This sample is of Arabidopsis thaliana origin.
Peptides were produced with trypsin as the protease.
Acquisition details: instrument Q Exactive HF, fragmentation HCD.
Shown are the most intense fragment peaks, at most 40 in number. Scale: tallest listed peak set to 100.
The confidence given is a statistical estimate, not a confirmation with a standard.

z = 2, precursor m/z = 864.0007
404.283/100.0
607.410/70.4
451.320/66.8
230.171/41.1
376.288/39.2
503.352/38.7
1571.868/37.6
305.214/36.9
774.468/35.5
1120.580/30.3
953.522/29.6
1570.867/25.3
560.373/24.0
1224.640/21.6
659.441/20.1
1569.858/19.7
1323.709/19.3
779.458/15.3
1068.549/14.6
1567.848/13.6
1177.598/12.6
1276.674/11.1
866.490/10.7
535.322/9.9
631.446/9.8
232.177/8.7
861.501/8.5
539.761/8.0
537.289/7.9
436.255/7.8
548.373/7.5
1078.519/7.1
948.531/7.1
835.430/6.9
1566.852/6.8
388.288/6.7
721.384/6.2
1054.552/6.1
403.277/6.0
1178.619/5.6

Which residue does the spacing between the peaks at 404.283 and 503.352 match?
The distance between the peaks is 99.069, which fits the residue mass of valine (V), 99.068.

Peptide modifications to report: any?
Yes. To report: a TMTpro tag on the N-terminus and a TMTpro tag on K12.

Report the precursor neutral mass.
1725.987 Da, which is the difference m/z − 1.00728 multiplied by 2.

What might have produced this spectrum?
[TMTpro]-VVGVDSSGDGVK[TMTpro] (90%)

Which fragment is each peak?
305.214 is cleaved tag | 376.288 is a1 | 404.283 is b1 | 451.320 is y1 | 503.352 is b2 | 560.373 is b3 | 607.410 is y3 | 631.446 is a4 | 659.441 is b4 | 774.468 is b5 | 779.458 is y5 | 861.501 is b6 | 866.490 is y6 | 948.531 is b7 | 953.522 is y7 | 1068.549 is y8 | 1120.580 is b9 | 1177.598 is b10 | 1224.640 is y10 | 1276.674 is b11 | 1323.709 is y11

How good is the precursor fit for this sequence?
The error is +6.4 ppm relative to the theoretical m/z of 863.9952.

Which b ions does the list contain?
b1, b2, b3, b4, b5, b6, b7, b9, b10 and b11.

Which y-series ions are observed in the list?
y1, y3, y5, y6, y7, y8, y10 and y11.